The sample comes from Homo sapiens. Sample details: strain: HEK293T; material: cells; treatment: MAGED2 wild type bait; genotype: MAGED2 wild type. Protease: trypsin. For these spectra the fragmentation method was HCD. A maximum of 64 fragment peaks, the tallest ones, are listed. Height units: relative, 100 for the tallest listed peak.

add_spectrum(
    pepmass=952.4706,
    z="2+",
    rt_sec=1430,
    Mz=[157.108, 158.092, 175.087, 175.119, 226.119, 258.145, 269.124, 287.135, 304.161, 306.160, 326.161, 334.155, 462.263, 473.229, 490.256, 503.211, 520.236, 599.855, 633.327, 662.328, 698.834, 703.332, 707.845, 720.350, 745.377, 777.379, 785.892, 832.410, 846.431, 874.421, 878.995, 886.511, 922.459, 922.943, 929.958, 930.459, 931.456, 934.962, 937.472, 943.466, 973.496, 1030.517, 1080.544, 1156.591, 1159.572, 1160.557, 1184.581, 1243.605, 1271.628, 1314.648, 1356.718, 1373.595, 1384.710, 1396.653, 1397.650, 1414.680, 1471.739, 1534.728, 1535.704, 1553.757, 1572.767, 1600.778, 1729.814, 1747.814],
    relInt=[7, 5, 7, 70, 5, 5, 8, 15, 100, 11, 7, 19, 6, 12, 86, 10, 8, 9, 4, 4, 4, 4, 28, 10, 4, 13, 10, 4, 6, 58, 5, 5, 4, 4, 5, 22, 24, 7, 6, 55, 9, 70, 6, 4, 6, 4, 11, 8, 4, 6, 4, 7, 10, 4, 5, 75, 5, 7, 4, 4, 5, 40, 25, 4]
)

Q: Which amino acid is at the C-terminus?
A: R, arginine.

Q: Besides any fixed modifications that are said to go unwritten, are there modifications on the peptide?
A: No modification to report.

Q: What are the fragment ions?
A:
175.119  y1 +R
304.161  y2 +E
520.236  y4 +SE
633.327  y5 +I
720.350  y6 +S
973.496  y9 +PGV
1030.517  y10 +G
1414.680  y14
707.845  y14^2
785.892  y15^2 +R
334.155  b2 +FW
490.256  b3 +R
745.377  b6 +PGT
874.421  b7 +E
1184.581  b11
1271.628  b12 +S
1384.710  b13 +I
1471.739  b14 +S
1600.778  b15 +E
1729.814  b16 +E
157.108  y1-H2O
158.092  y1-NH3
287.135  y2-NH3
503.211  y4-NH3
703.332  y6-NH3
1397.650  y14-NH3
698.834  y14-H2O^2
1553.757  y15-NH3
777.379  y15-NH3^2
473.229  b3-NH3
306.160  a2
462.263  a3
846.431  a7
1156.591  a11
943.466  precursor-H2O^2

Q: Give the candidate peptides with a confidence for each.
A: FWRPGTEGPGVSISEER (confidence 99%)

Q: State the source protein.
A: Probable ATP-dependent RNA helicase DHX35 (DHX35, Q9H5Z1), residues 10 to 26.

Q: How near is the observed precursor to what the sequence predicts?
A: The error is +2.2 ppm relative to the theoretical m/z of 952.4685.

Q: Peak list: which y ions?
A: y1, y2, y4, y5, y6, y9, y10, y14 and y15.